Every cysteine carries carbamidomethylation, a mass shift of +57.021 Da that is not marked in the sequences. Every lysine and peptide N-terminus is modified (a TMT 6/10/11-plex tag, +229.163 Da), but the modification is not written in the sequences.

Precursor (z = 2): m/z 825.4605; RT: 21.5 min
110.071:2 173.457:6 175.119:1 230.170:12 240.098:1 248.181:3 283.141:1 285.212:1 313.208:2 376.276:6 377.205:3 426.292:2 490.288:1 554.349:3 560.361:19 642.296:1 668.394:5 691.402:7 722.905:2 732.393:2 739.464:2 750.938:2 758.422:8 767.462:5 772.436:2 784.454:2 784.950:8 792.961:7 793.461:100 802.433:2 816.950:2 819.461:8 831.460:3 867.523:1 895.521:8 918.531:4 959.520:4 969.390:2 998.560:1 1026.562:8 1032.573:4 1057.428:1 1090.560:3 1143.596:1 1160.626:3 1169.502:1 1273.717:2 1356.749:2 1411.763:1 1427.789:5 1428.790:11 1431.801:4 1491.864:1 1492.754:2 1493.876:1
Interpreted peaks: 230.170 cleaved tag; 376.276 y1+; 377.205 b1+; 426.292 b2-CH4SO+; 490.288 b2+; 554.349 b3-CH4SO+; 560.361 y3+; 668.394 b4-CH4SO+; 691.402 y4+; 732.393 b4+; 767.462 b5-CH4SO+; 793.461 precursor-CH4SO++; 802.433 y5-NH3+; 816.950 precursor-NH3++; 819.461 y5+; 831.460 b5+; 895.521 b6-CH4SO+; 918.531 y6+; 959.520 b6+; 1026.562 b7-CH4SO+; 1032.573 y7+; 1090.560 b7+; 1143.596 y8-NH3+; 1160.626 y8+; 1273.717 y9+
Suggested sequence: M[Oxidation]LQNVQMPSK (firm)
Mods: oxidation on M1; Monoisotopic mass: 1648.9046 Da; Precursor mass error: +1.1 ppm; Bonds covered: 8 of 9; Protein's organism: Homo sapiens; Observed mass: 1648.906 Da; Stretches of unproven order: P8-S9

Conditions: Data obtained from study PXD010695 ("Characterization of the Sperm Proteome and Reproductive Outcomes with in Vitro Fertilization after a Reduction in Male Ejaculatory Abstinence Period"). Sample from Homo sapiens. The sample: material: sperm from semen; clinical group: normal. enzyme=trypsin. Instrument = Orbitrap Fusion; fragmentation = HCD.